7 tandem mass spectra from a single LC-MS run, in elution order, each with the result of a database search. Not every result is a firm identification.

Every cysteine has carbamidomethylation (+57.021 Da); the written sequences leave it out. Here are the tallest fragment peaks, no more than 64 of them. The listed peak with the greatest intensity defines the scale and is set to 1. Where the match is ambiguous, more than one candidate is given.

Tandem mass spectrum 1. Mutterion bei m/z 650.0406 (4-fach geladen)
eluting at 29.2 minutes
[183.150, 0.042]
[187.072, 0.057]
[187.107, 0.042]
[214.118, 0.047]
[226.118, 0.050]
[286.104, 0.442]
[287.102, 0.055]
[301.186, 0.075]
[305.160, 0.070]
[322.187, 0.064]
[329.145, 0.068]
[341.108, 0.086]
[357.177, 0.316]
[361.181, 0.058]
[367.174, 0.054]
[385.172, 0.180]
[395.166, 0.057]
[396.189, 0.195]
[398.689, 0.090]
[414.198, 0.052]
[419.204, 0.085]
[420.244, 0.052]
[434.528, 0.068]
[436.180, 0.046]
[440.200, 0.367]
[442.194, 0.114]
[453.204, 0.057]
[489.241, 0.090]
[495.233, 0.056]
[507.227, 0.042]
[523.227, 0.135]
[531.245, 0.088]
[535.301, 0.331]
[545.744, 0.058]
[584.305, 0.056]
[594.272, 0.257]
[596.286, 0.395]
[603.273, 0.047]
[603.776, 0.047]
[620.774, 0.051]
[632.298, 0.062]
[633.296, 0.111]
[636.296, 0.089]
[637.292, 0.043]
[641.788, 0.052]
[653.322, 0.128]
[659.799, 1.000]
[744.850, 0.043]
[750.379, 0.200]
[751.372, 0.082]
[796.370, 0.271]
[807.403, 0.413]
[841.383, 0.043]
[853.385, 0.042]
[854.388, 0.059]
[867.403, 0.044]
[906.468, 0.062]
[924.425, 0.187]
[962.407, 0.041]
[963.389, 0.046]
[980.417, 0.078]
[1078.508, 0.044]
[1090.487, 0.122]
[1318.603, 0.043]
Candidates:
  GEP[Oxidation]GPQGPSGNDGIP[Oxidation]GSHGAP[Oxidation]GHQGER (30%)
Assignments: y13²⁺ at 659.80, y13³⁺ at 440.20, y7 at 796.37, y12-H2O²⁺ at 594.27, internal P[Oxidation]GPQ at 396.19, y9 at 924.43, internal P[Oxidation]GSHGA at 523.23, y7²⁺ at 398.69, y4 at 489.24, y10²⁺ at 531.25, y3 at 361.18, b2 at 187.07, internal P[Oxidation]GSH at 395.17, y12²⁺ M+1 at 603.78, y12²⁺ at 603.27, b5-H2O at 436.18, y8 at 867.40, y13 at 1318.60, y15²⁺ at 744.85

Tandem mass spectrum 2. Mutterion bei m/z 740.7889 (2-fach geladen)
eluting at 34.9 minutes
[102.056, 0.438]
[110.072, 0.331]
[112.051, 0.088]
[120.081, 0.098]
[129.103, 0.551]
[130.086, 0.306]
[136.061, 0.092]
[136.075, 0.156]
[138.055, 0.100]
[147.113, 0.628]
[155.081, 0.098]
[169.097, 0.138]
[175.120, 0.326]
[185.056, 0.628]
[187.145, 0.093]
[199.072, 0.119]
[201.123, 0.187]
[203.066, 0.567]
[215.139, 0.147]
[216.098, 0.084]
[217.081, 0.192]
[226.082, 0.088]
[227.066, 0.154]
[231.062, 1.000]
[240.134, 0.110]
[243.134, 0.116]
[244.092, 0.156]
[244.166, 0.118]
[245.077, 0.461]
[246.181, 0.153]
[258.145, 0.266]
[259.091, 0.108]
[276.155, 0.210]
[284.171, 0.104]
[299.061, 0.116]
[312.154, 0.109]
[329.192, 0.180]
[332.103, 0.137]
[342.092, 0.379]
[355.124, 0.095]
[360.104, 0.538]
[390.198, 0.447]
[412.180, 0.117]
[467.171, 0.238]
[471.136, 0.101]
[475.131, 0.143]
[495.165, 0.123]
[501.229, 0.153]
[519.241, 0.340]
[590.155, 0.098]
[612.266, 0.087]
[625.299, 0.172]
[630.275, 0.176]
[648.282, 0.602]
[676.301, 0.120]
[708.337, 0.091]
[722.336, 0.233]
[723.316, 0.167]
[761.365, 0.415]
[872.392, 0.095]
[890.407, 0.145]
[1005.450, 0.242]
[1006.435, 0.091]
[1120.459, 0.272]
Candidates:
  DDEDDEIEENEK picked at isotope +1 (99%)
Assignments: b2 at 231.06, y1 at 147.11, y5 at 648.28, a2 at 203.07, y1-H2O at 129.10, b3 at 360.10, internal DE at 245.08, y3 at 390.20, Imm-E at 102.06, y6 at 761.37, b3-H2O at 342.09, y4 at 519.24, y1-NH3 at 130.09, y9 at 1120.46, y2-H2O at 258.15, y2 at 276.16, internal DE-CO at 217.08, y5-H2O at 630.28, internal EN at 244.09, internal DE-H2O at 227.07, y4-H2O at 501.23, internal EI-CO at 215.14, y7 at 890.41, b4 at 475.13, internal EI at 243.13, internal EE at 259.09, b5 at 590.16, y7-H2O at 872.39, internal EN-H2O at 226.08, internal EN-CO at 216.10

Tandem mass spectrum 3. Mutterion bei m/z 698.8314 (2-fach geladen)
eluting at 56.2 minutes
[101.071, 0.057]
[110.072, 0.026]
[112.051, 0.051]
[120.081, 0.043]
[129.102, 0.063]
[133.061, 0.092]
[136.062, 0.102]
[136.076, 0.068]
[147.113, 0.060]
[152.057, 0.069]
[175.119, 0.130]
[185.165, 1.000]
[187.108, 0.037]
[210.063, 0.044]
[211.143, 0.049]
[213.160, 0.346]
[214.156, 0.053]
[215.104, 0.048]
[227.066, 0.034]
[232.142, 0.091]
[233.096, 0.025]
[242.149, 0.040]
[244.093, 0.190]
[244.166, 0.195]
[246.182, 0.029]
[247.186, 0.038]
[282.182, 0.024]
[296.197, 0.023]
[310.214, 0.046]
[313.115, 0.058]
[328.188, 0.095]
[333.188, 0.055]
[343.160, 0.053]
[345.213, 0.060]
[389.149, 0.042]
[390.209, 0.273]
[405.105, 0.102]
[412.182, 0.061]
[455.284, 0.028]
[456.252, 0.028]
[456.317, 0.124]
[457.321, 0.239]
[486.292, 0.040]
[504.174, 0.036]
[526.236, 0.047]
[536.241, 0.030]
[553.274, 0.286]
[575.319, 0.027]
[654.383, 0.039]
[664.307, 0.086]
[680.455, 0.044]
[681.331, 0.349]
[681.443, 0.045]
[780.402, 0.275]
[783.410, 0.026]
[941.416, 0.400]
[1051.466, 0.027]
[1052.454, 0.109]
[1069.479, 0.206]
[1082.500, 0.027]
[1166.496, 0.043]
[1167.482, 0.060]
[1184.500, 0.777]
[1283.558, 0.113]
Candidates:
  IVDQ[Deamidated]CVQYGTGR (60%)
  IVDQCVQ[Deamidated]YGTGR (5%)
Assignments for the first candidate: a2 at 185.17, y10 at 1184.50, y6 at 681.33, b2 at 213.16, y5 at 553.27, y7 at 780.40, y4 at 390.21, y9 at 1069.48, y1 at 175.12, y11 at 1283.56, y9-NH3 at 1052.45, internal DQ[Deamidated]C at 405.11, b3 at 328.19, y2 at 232.14, y6-NH3 at 664.31, Imm-Y at 136.08, y10-NH3 at 1167.48, Imm-Q at 101.07, y3 at 333.19, internal VD at 215.10, y9-H2O²⁺ at 526.24, y10-H2O at 1166.50, internal Q[Deamidated]CV at 389.15, internal VD-CO at 187.11, internal VDQ[Deamidated]C at 504.17, y5-NH3 at 536.24, y9-H2O at 1051.47

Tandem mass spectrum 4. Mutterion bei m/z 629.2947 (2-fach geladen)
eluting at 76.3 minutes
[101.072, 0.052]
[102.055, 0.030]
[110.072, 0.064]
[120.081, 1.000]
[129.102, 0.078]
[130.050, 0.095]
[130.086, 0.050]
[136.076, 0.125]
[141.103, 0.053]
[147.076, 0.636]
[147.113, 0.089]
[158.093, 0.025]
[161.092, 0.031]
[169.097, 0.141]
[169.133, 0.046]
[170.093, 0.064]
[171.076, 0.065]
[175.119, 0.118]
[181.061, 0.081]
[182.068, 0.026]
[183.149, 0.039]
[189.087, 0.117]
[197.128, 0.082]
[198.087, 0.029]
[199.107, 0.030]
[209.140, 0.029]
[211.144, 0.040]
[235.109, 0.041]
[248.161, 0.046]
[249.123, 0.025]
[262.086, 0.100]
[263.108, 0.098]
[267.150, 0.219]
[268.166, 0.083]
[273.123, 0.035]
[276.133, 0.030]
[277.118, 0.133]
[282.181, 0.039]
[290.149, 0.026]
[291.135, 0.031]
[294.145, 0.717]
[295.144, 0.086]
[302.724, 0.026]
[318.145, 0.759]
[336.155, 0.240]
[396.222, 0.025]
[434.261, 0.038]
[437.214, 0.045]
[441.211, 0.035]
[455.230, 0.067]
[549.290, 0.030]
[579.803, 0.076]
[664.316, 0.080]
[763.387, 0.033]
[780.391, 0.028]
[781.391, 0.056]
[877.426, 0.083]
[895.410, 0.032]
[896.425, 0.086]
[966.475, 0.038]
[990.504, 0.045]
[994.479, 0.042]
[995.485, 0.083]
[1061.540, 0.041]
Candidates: no peptide assigned

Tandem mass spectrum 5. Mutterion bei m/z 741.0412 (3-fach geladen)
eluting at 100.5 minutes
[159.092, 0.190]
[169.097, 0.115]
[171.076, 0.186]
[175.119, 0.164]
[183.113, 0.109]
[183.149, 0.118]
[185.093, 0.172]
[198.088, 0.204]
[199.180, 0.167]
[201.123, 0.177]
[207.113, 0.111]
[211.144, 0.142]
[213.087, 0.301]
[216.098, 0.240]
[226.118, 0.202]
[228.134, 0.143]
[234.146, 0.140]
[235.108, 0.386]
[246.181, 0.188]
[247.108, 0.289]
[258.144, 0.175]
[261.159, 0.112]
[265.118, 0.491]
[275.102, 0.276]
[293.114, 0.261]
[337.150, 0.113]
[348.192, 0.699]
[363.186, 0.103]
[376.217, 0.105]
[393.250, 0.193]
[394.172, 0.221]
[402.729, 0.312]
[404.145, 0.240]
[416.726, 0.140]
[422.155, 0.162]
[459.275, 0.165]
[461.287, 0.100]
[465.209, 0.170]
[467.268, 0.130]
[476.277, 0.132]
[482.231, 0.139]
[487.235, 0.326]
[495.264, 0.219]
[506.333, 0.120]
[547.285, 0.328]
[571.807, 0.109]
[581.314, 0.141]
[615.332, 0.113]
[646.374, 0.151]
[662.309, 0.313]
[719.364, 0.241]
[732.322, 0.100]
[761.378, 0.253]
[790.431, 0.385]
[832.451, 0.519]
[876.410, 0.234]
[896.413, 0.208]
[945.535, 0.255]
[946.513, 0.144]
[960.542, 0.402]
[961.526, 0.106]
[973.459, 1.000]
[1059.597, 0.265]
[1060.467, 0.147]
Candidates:
  IPIHANWINTSPDVDGNTQK picked at isotope +1 (95%)
Assignments: y9 at 973.46, b7 at 832.45, y5 at 547.29, y9²⁺ at 487.24, y6 at 662.31, b8 at 945.54, y7 at 761.38, internal PIHANW at 719.36, y8 at 876.41, Imm-W at 159.09, y2-NH3 at 258.14, b6 at 646.37, b2 at 211.14, b7²⁺ at 416.73, a2 at 183.15, b11-H2O²⁺ at 615.33, b10-H2O²⁺ at 571.81, y3 at 376.22, b4 at 461.29

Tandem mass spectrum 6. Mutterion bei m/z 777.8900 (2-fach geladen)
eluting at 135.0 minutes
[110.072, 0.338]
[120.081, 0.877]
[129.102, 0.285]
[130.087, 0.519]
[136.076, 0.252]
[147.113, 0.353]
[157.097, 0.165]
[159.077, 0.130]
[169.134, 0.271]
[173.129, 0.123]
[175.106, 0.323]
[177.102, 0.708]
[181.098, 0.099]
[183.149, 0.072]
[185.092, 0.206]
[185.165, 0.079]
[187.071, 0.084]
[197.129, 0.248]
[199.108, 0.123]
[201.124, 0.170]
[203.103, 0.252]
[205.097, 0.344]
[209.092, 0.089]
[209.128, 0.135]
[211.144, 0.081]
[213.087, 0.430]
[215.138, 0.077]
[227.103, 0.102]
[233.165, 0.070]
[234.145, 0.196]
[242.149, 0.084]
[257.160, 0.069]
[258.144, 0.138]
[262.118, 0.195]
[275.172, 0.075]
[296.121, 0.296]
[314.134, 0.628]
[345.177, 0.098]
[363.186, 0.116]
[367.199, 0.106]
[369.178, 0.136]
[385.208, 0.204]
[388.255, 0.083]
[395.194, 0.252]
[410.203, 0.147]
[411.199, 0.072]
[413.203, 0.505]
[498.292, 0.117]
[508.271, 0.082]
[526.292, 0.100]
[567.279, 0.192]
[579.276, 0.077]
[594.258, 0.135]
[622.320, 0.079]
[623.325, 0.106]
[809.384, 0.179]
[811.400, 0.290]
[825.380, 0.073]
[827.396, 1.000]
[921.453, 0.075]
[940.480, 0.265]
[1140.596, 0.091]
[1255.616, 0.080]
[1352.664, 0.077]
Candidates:
  TTPDTVIP[Oxidation]FGFESK (75%)
Assignments: y7 at 827.40, Imm-F at 120.08, internal TPD at 314.13, y1-NH3 at 130.09, internal PDTV at 413.20, y1 at 147.11, a2 at 175.11, y1-H2O at 129.10, y8 at 940.48, b2 at 203.10, b2-H2O at 185.09, y2 at 234.15, y5 at 567.28, y7-H2O at 809.38, internal P[Oxidation]FGFE at 594.26, y3 at 363.19, y3-H2O at 345.18, y10 at 1140.60, y11 at 1255.62, y12 at 1352.66

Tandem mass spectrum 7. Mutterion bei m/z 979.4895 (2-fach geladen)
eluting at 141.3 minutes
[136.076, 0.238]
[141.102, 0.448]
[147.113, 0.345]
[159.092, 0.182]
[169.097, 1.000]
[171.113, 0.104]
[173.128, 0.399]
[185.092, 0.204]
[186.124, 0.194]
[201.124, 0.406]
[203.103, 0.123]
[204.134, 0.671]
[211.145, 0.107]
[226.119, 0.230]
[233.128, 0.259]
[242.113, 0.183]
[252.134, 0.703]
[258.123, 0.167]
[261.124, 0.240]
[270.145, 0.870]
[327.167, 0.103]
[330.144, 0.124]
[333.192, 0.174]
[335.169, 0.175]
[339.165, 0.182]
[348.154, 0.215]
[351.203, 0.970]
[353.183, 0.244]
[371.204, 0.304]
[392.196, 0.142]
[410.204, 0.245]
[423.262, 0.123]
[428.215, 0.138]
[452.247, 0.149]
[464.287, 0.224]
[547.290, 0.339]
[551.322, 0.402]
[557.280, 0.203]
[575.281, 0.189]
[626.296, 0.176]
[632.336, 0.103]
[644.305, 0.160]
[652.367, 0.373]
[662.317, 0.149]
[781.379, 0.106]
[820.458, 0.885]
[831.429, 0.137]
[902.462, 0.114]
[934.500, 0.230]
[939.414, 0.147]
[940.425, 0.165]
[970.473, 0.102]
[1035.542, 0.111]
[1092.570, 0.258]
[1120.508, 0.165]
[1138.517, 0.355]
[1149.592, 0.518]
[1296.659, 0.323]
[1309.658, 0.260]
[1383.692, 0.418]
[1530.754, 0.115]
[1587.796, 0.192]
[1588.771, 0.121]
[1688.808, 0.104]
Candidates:
  PATTGFSFGGTNPATSIFGK (90%)
Assignments: b2 at 169.10, y3 at 351.20, y8 at 820.46, b3 at 270.15, b3-H2O at 252.13, y2 at 204.13, y12 at 1149.59, a2 at 141.10, y14 at 1383.69, internal SI at 201.12, y5 at 551.32, internal SI-CO at 173.13, y6 at 652.37, b12 at 1138.52, y1 at 147.11, a6 at 547.29, y13 at 1296.66, y11 at 1092.57, b5-H2O at 410.20, b4-H2O at 353.18, y9 at 934.50, y4 at 464.29, internal TT-H2O at 185.09, y2-H2O at 186.12, y16 at 1587.80, b6 at 575.28, y3-H2O at 333.19, b12-H2O at 1120.51, b7-H2O at 644.31, b7 at 662.32, b5 at 428.22, internal GGTN at 330.14, internal TT at 203.10, y15 at 1530.75, y10 at 1035.54, precursor-H2O²⁺ at 970.47

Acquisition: The study's record names Caenorhabditis elegans and Homo sapiens. The proteins had been digested by trypsin. Data were collected with HCD fragmentation on Q Exactive HF.